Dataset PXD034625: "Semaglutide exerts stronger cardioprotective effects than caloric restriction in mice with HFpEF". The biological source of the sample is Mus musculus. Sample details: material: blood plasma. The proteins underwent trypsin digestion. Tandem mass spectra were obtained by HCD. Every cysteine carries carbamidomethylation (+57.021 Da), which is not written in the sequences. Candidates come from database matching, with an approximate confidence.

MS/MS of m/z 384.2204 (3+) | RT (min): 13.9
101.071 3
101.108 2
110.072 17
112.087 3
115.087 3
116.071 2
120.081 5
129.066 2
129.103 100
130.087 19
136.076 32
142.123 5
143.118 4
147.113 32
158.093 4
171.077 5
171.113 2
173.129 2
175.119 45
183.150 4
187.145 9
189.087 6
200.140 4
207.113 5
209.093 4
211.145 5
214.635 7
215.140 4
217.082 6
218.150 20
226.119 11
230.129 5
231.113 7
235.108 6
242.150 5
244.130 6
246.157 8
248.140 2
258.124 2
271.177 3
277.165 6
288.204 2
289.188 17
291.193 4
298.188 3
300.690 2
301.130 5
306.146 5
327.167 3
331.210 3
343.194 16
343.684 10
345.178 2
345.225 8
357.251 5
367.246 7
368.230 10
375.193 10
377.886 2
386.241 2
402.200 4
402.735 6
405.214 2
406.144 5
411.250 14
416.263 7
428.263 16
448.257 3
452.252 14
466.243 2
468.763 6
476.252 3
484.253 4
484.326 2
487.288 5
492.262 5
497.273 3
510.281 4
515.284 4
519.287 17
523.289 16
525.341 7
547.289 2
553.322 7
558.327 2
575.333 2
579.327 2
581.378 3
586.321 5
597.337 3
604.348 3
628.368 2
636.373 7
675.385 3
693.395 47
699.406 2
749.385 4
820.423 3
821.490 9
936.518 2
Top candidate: ITDKGLAYAAK (prob. 0.99)
Mods: none; Molecular formula: C52H87N13O16; Calculated monoisotopic mass: 1149.6394 Da; Matched intensity: 53%; Bonds covered: 10 of 10; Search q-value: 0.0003; Neutral mass: 1149.639 Da; Residues whose order the peaks leave open: none
Marked peaks: y1-H2O (129.103), y7 (693.395), Imm-Y (136.076), y1 (147.113), y2 (218.150), y1-NH3 (130.087), y10^2 (519.287), y3 (289.188), y5 (523.289), y8^2 (411.250), y4 (452.252), y8 (821.490), a2 (187.145), y6 (636.373), y9^2 (468.763), y8-NH3^2 (402.735), int AYA (306.146), int GLA (242.150), a5 (487.288), y10-H2O^2 (510.281), b2 (215.140), b5 (515.284), y2-H2O (200.140), int TDKG (402.200), b5-H2O (497.273), y3-H2O (271.177), int TDK-H2O (327.167), Imm-K (101.108), int TDK (345.178), b6 (628.368), int GLAY (405.214), b7 (699.406), y9 (936.518)